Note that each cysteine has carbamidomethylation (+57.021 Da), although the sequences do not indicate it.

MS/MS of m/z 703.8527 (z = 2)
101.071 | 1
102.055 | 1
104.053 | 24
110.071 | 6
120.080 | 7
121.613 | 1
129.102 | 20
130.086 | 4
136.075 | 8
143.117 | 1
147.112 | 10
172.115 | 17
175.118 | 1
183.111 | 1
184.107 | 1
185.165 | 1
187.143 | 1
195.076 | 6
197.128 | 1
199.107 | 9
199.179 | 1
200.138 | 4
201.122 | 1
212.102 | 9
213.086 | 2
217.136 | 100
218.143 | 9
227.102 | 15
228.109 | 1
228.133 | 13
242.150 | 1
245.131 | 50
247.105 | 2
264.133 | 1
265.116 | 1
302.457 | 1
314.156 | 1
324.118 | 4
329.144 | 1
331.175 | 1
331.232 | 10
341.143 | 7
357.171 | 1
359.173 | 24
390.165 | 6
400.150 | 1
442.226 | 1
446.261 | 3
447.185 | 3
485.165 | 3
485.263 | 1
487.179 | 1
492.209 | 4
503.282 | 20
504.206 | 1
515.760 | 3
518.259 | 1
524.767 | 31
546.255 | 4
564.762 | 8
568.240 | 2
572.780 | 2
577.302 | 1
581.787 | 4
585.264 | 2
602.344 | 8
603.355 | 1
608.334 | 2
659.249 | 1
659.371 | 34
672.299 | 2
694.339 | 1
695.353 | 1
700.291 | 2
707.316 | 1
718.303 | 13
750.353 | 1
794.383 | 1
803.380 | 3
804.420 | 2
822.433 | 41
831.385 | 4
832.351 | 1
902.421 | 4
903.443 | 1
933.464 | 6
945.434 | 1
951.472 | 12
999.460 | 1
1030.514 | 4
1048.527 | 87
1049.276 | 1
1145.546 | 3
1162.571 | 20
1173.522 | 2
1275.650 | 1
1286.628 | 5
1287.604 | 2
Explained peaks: 147.112 y1+ +K, 331.232 y3+ +IA, 446.261 y4+ +D, 503.282 y5+ +G, 602.344 y6+ +V, 659.371 y7+ +G, 822.433 y8+ +Y, 951.472 y9+ +E, 1048.527 y10+ +P, 524.767 y10++, 1162.571 y11+ +N, 581.787 y11++, 1275.650 y12+ +L, 245.131 b2+ +ML, 359.173 b3+ +N, 585.264 b5+ +PE, 129.102 y1-H2O+, 130.086 y1-NH3+, 200.138 y2-H2O+, 201.122 y2-NH3+, 485.263 y5-H2O+, 804.420 y8-H2O+, 933.464 y9-H2O+, 1030.514 y10-H2O+, 515.760 y10-H2O++, 1145.546 y11-NH3+, 572.780 y11-H2O++, 568.240 b5-NH3+, 217.136 a2+, 331.175 a3+, 184.107 internal NP-CO, 199.107 internal PE-CO, 212.102 internal NP, 227.102 internal PE, 228.133 internal LN, 329.144 internal GVGD, 341.143 internal NPE, 390.165 internal PEY, 447.185 internal PEYG, 504.206 internal NPEY, 546.255 internal PEYGV, 102.055 Imm-E, 104.053 Imm-M, 136.075 Imm-Y
Candidate sequences:
  MLNPEYGVGDIAK (confident, 99%)
Formula: C62H99N15O20S
Backbone bonds with an ion: 11 of 12
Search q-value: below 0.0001
Observed mass: 1405.691 Da

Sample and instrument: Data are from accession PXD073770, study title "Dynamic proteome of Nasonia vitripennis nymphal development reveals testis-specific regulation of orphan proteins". The specimen is from Nasonia vitripennis. Proteolysis was carried out with trypsin. Measurements were performed with Q Exactive HF as the instrument.